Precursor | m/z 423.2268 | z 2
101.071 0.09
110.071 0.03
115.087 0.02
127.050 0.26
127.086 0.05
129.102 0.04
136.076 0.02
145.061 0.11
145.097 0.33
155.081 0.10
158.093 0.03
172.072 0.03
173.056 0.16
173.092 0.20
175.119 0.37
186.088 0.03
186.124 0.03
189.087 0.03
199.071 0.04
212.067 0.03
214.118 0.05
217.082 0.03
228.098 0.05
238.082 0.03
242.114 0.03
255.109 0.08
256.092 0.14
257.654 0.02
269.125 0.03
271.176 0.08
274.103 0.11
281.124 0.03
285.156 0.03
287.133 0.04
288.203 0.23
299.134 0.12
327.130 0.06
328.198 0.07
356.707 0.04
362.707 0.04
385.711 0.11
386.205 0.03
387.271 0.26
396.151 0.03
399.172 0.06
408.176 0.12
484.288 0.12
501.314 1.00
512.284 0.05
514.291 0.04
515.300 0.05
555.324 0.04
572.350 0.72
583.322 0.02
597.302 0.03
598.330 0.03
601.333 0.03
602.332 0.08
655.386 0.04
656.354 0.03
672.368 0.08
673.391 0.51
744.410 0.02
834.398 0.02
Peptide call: GN[+0.9840]TANVLR, 0.50; or GN[+0.9840]TANVIR, 0.50
I/L variants: identical fragment masses.
Marked peaks for the first candidate:
* 501.314 = y4
* 572.350 = y5
* 673.391 = y6
* 175.119 = y1
* 145.097 = internal-TA-CO
* 387.271 = y3
* 288.203 = y2
* 173.092 = internal-TA
* 173.056 = b2
* 256.092 = b3-H2O
* 484.288 = y4-NH3
* 385.711 = y7-H2O(2+)
* 145.061 = a2
* 274.103 = b3
* 155.081 = internal-TA-H2O
* 271.176 = y2-NH3
* 328.198 = y6-H2O(2+)
* 327.130 = b4-H2O
* 214.118 = internal-NV
* 655.386 = y6-H2O
* 555.324 = y5-NH3
* 287.133 = internal-TAN
* 199.071 = internal-N[+0.9840]T-H2O
* 386.205 = y7-NH3(2+)
* 158.093 = y1-NH3
* 217.082 = internal-N[+0.9840]T
* 186.124 = internal-NV-CO
* 285.156 = internal-ANV
* 189.087 = internal-N[+0.9840]T-CO
* 269.125 = internal-TAN-H2O
* 186.088 = internal-AN

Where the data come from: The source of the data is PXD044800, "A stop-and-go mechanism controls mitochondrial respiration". Organism of origin: Saccharomyces cerevisiae. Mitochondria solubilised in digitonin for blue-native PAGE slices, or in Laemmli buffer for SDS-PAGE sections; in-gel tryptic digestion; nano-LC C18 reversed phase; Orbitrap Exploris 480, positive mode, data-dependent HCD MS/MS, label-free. Digestion was done with trypsin. MS instrument: Orbitrap Exploris 480.